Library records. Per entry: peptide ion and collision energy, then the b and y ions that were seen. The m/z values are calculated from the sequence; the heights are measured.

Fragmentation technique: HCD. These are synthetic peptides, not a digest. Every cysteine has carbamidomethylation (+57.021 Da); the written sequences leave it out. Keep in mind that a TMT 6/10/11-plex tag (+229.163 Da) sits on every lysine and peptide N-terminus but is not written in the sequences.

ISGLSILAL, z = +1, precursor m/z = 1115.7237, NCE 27
```text
[343.2543, 160] [b1]
[430.2863, 100] [b2]
[487.3078, 100] [b3]
[600.3918, 290] [b4]
[687.4238, 500] [b5]
[773.4767, 30] [y8]
[800.5079, 779] [b6]
[913.5920, 999] [b7]
[984.6291, 859] [b8]
```

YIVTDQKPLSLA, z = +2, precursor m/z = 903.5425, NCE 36
```text
[203.1390, 10] [y2]
[290.1711, 20] [y3]
[393.2336, 869] [b1]
[500.3079, 160] [y5]
[506.3176, 739] [b2]
[601.3531, 60] [y9^2]
[605.3860, 509] [b3]
[653.8922, 999] [b7^2]
[702.4186, 290] [b8^2]
[706.4337, 200] [b4]
[707.4294, 30] [y11^2]
[758.9606, 480] [b9^2]
[802.4766, 619] [b10^2]
[821.4606, 949] [b5]
[857.5658, 210] [y6]
[859.0187, 230] [b11^2]
[949.5192, 260] [b6]
[985.6243, 370] [y7]
[1100.6512, 110] [y8]
[1201.6990, 290] [y9]
[1300.7673, 250] [y10]
[1306.7771, 120] [b7]
[1413.8514, 160] [y11]
```

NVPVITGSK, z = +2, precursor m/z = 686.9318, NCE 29
```text
[344.2131, 250] [b1]
[376.2757, 40] [y1]
[443.2816, 849] [b2]
[463.3078, 20] [y2]
[465.7947, 30] [y7^2]
[515.3289, 20] [y8^2]
[520.3292, 90] [y3]
[540.3343, 20] [b3]
[621.3769, 170] [y4]
[639.4027, 90] [b4]
[734.4610, 110] [y5]
[752.4868, 100] [b5]
[833.5294, 20] [y6]
[853.5345, 40] [b6]
[930.5822, 999] [y7]
[997.5880, 20] [b8]
[1029.6505, 70] [y8]
```

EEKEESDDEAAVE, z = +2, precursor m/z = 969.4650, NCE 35
```text
[148.0604, 70] [y1]
[247.1288, 100] [y2]
[359.2128, 60] [b1]
[488.2554, 50] [b2]
[595.8189, 40] [b6^2]
[653.3323, 410] [b7^2]
[710.8458, 789] [b8^2]
[775.3671, 799] [b9^2]
[810.8857, 999] [b10^2]
[846.4042, 839] [b11^2]
[895.9385, 140] [b12^2]
[974.5559, 10] [b4]
[1103.5985, 10] [b5]
```

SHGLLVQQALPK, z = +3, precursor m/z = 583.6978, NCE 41
```text
[227.6342, 50] [b2^2]
[237.1679, 90] [y2^2]
[256.1450, 210] [b3^2]
[312.6870, 420] [b4^2]
[317.2022, 50] [b1]
[369.2290, 400] [b5^2]
[376.2757, 290] [y1]
[418.7632, 80] [b6^2]
[454.2611, 60] [b2]
[473.3285, 999] [y2]
[482.7925, 90] [b7^2]
[511.2826, 270] [b3]
[546.8218, 30] [b8^2]
[582.3403, 10] [b9^2]
[586.4125, 110] [y3]
[624.3667, 450] [b4]
[657.4497, 80] [y4]
[737.4507, 300] [b5]
[785.5082, 20] [y5]
[836.5192, 160] [b6]
[913.5668, 10] [y6]
[964.5778, 50] [b7]
```

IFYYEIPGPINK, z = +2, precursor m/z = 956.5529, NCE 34
```text
[343.2543, 240] [b1]
[376.2757, 100] [y1]
[427.7685, 30] [y6^2]
[490.3187, 310] [y2]
[653.3860, 180] [b3]
[700.4555, 110] [y4]
[757.4769, 80] [y5]
[816.4493, 120] [b4]
[854.5297, 999] [y6]
[945.4919, 529] [b5]
[967.6138, 110] [y7]
[1058.5760, 350] [b6]
[1096.6564, 40] [y8]
[1212.6503, 20] [b8]
[1259.7197, 60] [y9]
[1422.7831, 40] [y10]
[1569.8514, 30] [y11]
```

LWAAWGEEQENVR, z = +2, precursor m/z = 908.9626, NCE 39
```text
[175.1190, 350] [y1]
[274.1874, 90] [y2]
[343.2543, 999] [b1]
[388.2303, 260] [y3]
[517.2729, 60] [y4]
[529.3336, 529] [b2]
[600.3707, 589] [b3]
[645.3315, 250] [y5]
[671.4078, 589] [b4]
[774.3741, 200] [y6]
[857.4871, 160] [b5]
[903.4166, 40] [y7]
[914.5086, 120] [b6]
[960.4381, 280] [y8]
[1043.5511, 140] [b7]
[1146.5175, 260] [y9]
[1172.5938, 90] [b8]
[1217.5546, 280] [y10]
[1288.5917, 300] [y11]
[1300.6523, 20] [b9]
[1429.6949, 20] [b10]
[1474.6710, 290] [y12]
[1543.7379, 20] [b11]
[1642.8063, 30] [b12]
```